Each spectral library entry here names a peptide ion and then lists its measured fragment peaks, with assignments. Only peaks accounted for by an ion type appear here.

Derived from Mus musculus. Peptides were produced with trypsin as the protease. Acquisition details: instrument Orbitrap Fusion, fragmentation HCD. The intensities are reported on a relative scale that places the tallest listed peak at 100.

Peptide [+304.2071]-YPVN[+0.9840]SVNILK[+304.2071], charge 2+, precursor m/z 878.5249
• 305.215 — 43 intact tag
• 440.284 — 46 a1
• 451.322 — 73 y1
• 468.279 — 100 b1
• 564.406 — 28 y2
• 636.402 — 23 a3
• 664.400 — 15 b3
• 779.430 — 23 b4
• 791.532 — 15 y4
• 977.638 — 26 y6
• 1092.663 — 13 y7
• 1093.665 — 18 y7 M+1
• 1288.782 — 32 y9
• 1289.785 — 36 y9 M+1
Conf.: 99%

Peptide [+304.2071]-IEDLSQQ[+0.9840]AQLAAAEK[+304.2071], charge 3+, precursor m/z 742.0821
• 101.071 — 14 Imm-Q
• 305.216 — 31 intact tag
• 418.301 — 26 b1
• 451.322 — 100 y1
• 547.346 — 14 b2
• 580.365 — 41 y2
• 651.403 — 44 y3
• 662.370 — 63 b3
• 716.392 — 19 y11-H2O++
• 722.440 — 48 y4
• 775.455 — 73 b4
• 793.476 — 38 y5
• 862.487 — 49 b5
• 990.547 — 24 b6
• 1088.632 — 25 y8-NH3
• 1119.591 — 13 b7
• 1190.624 — 15 b8
Conf.: 95%

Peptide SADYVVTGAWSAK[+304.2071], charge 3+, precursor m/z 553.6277
• 136.076 — 16 Imm-Y
• 159.077 — 37 b2
• 159.092 — 89 Imm-W
• 183.113 — 4 internal-VT-H2O
• 201.124 — 4 internal-VT
• 230.114 — 7 internal-TGA
• 235.145 — 8 internal-YV-CO
• 240.135 — 8 internal-VTG-H2O
• 251.103 — 21 internal-DY-CO
• 258.146 — 3 internal-VTG
• 263.140 — 7 internal-YV
• 274.104 — 39 b3
• 279.099 — 13 internal-DY
• 305.216 — 10 intact tag
• 329.183 — 7 internal-VTGA
• 350.136 — 3 internal-ADY
• 378.167 — 9 internal-DYV
• 389.727 — 5 y4-NH3++
• 409.173 — 9 a4
• 416.193 — 3 internal-TGAW
• 419.157 — 3 b4-H2O
• 437.168 — 10 b4
• 451.321 — 100 y1
• 508.240 — 5 a5
• 518.225 — 6 b5-H2O
• 522.359 — 55 y2
• 536.236 — 9 b5
• 591.381 — 4 y3-H2O
• 609.390 — 54 y3
• 795.469 — 11 y4
• 923.524 — 3 y6
Conf.: 99%

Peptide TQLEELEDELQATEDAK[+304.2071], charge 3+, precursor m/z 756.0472
• 101.071 — 17 Imm-Q
• 102.055 — 24 Imm-E
• 200.103 — 7 internal-QA
• 203.103 — 13 internal-TE-CO
• 212.104 — 9 b2-H2O
• 213.088 — 10 b2-NH3
• 215.140 — 10 internal-LE-CO
• 225.124 — 9 internal-LE-H2O
• 230.114 — 80 b2
• 231.098 — 15 internal-TE
• 241.083 — 10 internal-EE-H2O
• 242.150 — 14 internal-QL
• 243.135 — 20 internal-LE
• 245.078 — 24 internal-ED
• 259.093 — 7 internal-EE
• 305.215 — 16 intact tag
• 326.171 — 7 b3-NH3
• 343.198 — 11 b3
• 346.126 — 11 internal-TED
• 354.167 — 14 internal-LEE-H2O
• 358.163 — 16 internal-LED
• 372.178 — 23 internal-LEE
• 374.120 — 12 internal-EDE
• 451.322 — 100 y1
• 472.241 — 15 b4
• 487.206 — 11 internal-ELED
• 522.359 — 77 y2
• 583.271 — 10 b5-H2O
• 601.284 — 17 b5
• 637.387 — 84 y3
• 696.358 — 7 b6-H2O
• 748.422 — 11 y4-H2O
• 749.407 — 13 y4-NH3
• 766.429 — 36 y4
• 843.408 — 11 b7
• 867.477 — 36 y5
• 920.502 — 16 y6-H2O
• 938.514 — 23 y6
• 940.434 — 8 b8-H2O
• 958.440 — 22 b8
• 1069.473 — 8 b9-H2O
• 1087.481 — 21 b9
Conf.: 99%